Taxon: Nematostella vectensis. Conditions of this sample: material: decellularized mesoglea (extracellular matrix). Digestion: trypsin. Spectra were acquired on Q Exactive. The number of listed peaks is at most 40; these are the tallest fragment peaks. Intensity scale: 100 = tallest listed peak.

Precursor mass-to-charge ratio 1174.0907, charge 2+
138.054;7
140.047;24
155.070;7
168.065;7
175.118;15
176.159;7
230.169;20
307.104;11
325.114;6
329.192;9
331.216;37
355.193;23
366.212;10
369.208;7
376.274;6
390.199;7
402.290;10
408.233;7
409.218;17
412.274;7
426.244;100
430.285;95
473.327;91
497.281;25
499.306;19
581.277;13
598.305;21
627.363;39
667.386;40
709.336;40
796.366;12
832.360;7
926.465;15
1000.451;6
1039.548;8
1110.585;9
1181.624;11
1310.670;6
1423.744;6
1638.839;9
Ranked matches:
* [TMT6plex]-TVC[Trioxidation]QSQLEAALGPDGIASPGR (confidence 90%)
Calculated monoisotopic mass: 2346.1688 Da; Explained intensity: 39%; Cleavages seen: 13 of 20; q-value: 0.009; Protein: Thyroglobulin type-1 domain-containing protein (NEMVEDRAFT_v1g113598, A7SCV6)
Peak annotations: b2+ = 430.285; b4+ = 709.336; b1+ = 331.216; tag ion = 230.169; y1+ = 175.118; y10+ = 926.465; b3+ = 581.277; b5+ = 796.366; y13+ = 1181.624; a2+ = 402.290; y17+ = 1638.839; y12+ = 1110.585; y3+ = 329.192; y11+ = 1039.548; b2-H2O+ = 412.274; y14+ = 1310.670; y15+ = 1423.744